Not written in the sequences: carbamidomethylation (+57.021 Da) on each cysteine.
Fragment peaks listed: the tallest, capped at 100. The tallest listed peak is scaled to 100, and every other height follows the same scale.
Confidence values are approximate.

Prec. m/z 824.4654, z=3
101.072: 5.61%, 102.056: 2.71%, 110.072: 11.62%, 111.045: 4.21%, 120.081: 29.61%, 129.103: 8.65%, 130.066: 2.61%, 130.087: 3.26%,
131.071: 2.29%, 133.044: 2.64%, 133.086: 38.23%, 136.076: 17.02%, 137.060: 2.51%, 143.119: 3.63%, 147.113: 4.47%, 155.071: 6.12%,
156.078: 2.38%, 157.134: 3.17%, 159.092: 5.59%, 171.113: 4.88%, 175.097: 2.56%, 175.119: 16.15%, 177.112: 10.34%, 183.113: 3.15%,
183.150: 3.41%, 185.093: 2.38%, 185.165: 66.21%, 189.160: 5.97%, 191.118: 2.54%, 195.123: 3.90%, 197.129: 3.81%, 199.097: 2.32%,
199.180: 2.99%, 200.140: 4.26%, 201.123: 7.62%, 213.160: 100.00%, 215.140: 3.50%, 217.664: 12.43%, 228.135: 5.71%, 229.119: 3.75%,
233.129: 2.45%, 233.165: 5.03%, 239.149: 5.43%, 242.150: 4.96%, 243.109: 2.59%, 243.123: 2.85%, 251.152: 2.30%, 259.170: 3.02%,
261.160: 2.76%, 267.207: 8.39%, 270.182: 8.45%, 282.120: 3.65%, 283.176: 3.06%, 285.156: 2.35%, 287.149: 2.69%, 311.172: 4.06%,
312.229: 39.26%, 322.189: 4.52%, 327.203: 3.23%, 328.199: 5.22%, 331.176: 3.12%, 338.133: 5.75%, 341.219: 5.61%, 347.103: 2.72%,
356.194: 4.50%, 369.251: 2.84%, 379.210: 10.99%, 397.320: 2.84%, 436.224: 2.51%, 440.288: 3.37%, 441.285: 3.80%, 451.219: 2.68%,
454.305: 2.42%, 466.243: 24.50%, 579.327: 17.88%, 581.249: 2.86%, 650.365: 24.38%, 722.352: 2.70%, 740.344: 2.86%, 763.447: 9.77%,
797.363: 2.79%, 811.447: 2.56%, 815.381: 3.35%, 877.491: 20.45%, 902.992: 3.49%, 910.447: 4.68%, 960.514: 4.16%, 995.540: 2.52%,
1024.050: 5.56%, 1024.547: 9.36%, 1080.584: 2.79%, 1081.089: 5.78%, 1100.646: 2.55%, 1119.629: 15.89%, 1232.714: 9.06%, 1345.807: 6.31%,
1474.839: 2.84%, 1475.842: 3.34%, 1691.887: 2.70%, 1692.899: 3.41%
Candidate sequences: {"VLVIGAGGLGCELLK(+114.04)NLALSGFR": 0.99}
Modifications: a diglycine remnant of ubiquitin on K15; Calculated mass: 2470.3730 Da; Intensity explained: 63%; Bond coverage: 18 of 22; Source protein: NEDD8-activating enzyme E1 catalytic subunit (UBA3, Q8TBC4); Measured neutral mass: 2470.374 Da; Stretches of unproven order: V1-L2, A6-G8, G10-C11
Peak assignments:
- 102.056: Imm-E
- 120.081: Imm-F
- 133.044: Imm-C(cam)
- 143.119: internal IG-CO
- 171.113: internal IG
- 175.119: y1
- 183.113: internal LS-H2O
- 185.165: a2
- 200.140: internal NL-CO
- 201.123: internal LS
- 213.160: b2
- 228.135: internal NL
- 242.150: internal IGA
- 243.109: internal GAGG
- 270.182: internal VIG
- 285.156: internal GGLG
- 312.229: b3
- 322.189: y2
- 341.219: internal VIGA
- 347.103: internal GCE
- 379.210: y3
- 466.243: y4
- 579.327: y5
- 650.365: y6
- 763.447: y7
- 877.491: y8
- 902.992: y15^2+
- 995.540: y18^2+
- 1024.050: y19^2+
- 1024.547: y19^2+ isotope
- 1080.584: y20^2+
- 1081.089: y20^2+ isotope
- 1119.629: y9
- 1232.714: y10
- 1345.807: y11
- 1474.839: y12
- 1475.842: y12 isotope
- 1691.887: y14
- 1692.899: y14 isotope

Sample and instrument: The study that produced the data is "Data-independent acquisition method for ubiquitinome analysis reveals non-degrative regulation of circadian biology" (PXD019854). The sample was prepared from Homo sapiens. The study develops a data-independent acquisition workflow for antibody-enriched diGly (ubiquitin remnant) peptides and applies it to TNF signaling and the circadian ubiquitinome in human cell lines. Sample conditions: strain: U2OS; material: cells; treatment: MG132 (proteasome inhibitor); dose: 10 µM; time: 4 h; medium: DMEM with 10% fetal bovine serum; extract: diGly (K-ε-GG) antibody enrichment; fraction: pool P1. Protein cleavage by trypsin. Mass spectrometer: Q Exactive. Fragmentation method: HCD.